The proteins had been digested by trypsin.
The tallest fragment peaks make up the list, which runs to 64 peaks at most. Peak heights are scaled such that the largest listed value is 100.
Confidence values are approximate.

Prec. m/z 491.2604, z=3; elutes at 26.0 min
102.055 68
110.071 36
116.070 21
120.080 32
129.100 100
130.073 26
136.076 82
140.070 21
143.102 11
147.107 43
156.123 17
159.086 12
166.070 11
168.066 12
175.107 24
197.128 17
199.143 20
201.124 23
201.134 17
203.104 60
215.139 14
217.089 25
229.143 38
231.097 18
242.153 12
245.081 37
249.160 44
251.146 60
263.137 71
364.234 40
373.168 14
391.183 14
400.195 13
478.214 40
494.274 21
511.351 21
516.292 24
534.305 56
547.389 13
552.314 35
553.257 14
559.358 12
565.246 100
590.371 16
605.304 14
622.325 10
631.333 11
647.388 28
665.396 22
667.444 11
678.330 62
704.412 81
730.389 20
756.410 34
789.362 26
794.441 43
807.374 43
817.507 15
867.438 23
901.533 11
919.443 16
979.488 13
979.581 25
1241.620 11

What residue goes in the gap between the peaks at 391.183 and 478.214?
The gap is 87.031, which matches serine (S), residue mass 87.032.

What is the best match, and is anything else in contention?
LHLSTIELSSEDK - 99%

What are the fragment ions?
391.183 = y3 +EDK; 478.214 = y4 +S; 565.246 = y5 +S; 678.330 = y6 +L; 807.374 = y7 +E; 364.234 = b3 +LHL; 552.314 = b5 +ST; 665.396 = b6 +I; 794.441 = b7 +E; 373.168 = y3-H2O; 231.097 = y4-NH3 2+; 789.362 = y7-H2O; 534.305 = b5-H2O; 647.388 = b6-H2O; 102.055 = imm E; 110.071 = imm H

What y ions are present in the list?
y3, y4, y5, y6 and y7.

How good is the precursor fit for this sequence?
Expected m/z 491.2595; deviation +1.9 ppm.

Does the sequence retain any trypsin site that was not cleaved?
None.

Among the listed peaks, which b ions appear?
b3, b5, b6 and b7.